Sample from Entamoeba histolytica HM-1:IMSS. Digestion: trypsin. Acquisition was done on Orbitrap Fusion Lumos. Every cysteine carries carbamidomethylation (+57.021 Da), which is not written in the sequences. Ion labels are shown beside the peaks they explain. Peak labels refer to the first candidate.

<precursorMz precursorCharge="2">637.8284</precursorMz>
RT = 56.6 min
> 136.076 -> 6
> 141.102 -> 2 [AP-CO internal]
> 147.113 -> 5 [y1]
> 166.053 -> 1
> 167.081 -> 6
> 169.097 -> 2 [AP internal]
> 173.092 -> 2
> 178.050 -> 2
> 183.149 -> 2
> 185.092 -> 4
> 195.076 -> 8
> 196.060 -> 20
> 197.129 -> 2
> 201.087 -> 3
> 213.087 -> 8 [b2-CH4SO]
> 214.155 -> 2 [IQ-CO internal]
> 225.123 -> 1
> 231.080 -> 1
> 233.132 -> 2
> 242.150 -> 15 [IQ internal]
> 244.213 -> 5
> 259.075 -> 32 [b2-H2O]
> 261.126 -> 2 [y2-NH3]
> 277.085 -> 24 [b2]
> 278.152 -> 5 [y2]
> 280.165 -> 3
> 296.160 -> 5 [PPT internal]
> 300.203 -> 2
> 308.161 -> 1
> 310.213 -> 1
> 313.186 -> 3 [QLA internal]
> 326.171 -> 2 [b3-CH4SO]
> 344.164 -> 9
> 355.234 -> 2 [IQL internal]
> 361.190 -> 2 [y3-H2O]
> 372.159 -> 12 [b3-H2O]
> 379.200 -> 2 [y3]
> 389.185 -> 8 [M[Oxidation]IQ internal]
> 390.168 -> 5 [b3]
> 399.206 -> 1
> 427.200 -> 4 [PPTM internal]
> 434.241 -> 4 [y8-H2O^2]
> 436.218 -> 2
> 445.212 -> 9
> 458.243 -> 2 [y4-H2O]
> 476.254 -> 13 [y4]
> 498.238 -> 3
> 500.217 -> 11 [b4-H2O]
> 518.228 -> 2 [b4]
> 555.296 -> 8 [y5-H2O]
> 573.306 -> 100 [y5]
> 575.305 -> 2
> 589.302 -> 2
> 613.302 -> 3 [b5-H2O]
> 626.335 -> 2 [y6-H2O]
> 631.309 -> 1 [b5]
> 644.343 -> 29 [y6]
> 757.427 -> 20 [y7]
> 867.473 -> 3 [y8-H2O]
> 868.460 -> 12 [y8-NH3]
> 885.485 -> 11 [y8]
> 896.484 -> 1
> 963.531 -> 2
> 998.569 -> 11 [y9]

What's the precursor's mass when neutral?
It comes to 1273.642 Da, via (m/z − 1.00728) × 2.

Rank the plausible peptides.
1. EM[Oxidation]IQLAPPTMK, probability 99%

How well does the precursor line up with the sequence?
Calculation gives m/z 637.8278, hence an error of +1.0 ppm.

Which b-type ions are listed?
b2, b3, b4 and b5.

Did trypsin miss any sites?
None were missed.

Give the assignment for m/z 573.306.
m/z 573.306, ion y5, the last 5 residues (PPTMK), charge 1+.